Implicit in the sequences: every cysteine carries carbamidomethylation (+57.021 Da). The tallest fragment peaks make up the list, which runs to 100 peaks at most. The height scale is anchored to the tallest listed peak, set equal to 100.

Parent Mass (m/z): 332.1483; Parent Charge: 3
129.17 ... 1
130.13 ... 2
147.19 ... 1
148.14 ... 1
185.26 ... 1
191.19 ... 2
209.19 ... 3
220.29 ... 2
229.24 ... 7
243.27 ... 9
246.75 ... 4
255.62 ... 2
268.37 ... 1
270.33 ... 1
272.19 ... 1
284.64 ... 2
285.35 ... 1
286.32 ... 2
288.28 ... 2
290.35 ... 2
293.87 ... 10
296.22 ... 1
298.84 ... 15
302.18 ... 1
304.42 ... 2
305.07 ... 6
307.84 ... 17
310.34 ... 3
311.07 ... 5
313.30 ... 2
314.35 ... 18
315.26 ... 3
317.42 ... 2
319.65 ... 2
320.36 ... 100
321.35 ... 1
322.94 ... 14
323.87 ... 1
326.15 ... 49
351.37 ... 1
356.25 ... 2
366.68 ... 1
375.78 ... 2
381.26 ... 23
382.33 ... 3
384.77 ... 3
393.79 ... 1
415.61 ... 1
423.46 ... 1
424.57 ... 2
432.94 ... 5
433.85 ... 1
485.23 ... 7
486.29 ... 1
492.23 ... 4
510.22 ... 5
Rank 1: AHFEESM[+15.9949]K [99%]
Theoretical neutral mass: 993.4226 Da; Mass error: +0.5 ppm; Bonds covered: 5 of 7; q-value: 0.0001; Order taken from the database: A1-H2, M7-K8
Matched peaks:
* 320.36 = y5++
* 326.15 = precursor-H2O+++
* 381.26 = y3+
* 307.84 = b5++
* 298.84 = b5-H2O++
* 293.87 = y2+
* 243.27 = b4++
* 485.23 = b4+
* 510.22 = y4+
* 382.33 = y3+ isotope
* 209.19 = b2+
* 130.13 = y1-NH3+
* 255.62 = y4++
* 486.29 = b4+ isotope

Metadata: The origin of the sample is Magallana gigas. The sample: material: gill mitochondria; extract: phosphoprotein-enriched mitochondrial proteins. The protease here was trypsin. Fragments were measured at unit resolution, so match them within 0.5 m/z.